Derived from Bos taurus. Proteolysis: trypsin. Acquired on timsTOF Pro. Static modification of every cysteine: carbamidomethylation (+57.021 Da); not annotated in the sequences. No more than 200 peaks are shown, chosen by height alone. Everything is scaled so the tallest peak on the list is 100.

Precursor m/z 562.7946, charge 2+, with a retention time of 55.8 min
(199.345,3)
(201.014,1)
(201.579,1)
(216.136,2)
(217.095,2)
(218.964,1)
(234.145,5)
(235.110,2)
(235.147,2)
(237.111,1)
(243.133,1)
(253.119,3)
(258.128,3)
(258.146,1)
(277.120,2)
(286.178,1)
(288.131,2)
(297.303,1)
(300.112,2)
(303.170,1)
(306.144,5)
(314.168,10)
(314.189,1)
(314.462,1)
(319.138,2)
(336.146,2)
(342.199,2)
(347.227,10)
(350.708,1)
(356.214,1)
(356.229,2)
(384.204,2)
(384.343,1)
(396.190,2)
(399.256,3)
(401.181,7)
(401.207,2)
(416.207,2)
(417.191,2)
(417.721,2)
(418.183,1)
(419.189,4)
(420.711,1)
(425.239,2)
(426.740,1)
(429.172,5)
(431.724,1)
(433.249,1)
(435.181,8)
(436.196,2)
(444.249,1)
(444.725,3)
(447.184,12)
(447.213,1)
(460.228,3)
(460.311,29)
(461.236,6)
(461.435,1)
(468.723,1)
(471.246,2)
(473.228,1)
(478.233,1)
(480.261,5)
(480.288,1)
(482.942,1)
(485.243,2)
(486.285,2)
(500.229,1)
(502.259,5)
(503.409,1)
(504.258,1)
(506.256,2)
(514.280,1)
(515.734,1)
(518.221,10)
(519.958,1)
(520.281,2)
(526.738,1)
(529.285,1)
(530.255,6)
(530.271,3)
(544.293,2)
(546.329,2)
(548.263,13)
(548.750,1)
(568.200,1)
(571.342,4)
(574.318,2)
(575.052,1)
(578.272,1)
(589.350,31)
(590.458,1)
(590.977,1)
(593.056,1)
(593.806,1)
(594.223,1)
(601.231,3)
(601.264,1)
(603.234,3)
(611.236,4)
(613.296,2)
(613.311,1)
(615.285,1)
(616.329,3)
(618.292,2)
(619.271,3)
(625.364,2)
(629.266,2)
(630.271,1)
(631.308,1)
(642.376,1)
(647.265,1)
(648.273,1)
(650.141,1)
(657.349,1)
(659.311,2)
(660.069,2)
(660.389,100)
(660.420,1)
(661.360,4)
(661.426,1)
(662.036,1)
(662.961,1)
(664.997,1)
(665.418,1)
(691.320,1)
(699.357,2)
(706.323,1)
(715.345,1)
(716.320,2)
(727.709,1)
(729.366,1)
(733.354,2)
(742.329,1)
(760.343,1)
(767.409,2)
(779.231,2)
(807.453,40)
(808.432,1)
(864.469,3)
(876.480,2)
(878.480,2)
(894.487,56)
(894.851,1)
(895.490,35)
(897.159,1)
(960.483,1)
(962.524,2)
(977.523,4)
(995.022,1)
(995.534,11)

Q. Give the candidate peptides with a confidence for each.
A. ETSFAELISK
Conf.: 0.99

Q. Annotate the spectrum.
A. y2-H2O = 216.136 | y2 = 234.145 | internal EL = 243.133 | y5-H2O^2+ = 286.178 | internal SFA-H2O = 288.131 | b3-H2O = 300.112 | internal SFA = 306.144 | internal AEL = 314.168 | y3 = 347.227 | internal ELI = 356.214 | b4-H2O = 447.184 | y4 = 460.311 | internal FAEL = 461.236 | b5-H2O = 518.221 | y5-H2O = 571.342 | y5 = 589.350 | y6-H2O = 642.376 | b6-H2O = 647.265 | y6 = 660.389 | b7-H2O = 760.343 | y7 = 807.453 | y8-H2O = 876.480 | y8 = 894.487 | y8 isotope = 895.490 | y9-H2O = 977.523 | y9 = 995.534

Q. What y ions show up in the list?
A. y2, y3, y4, y5, y6, y7, y8 and y9.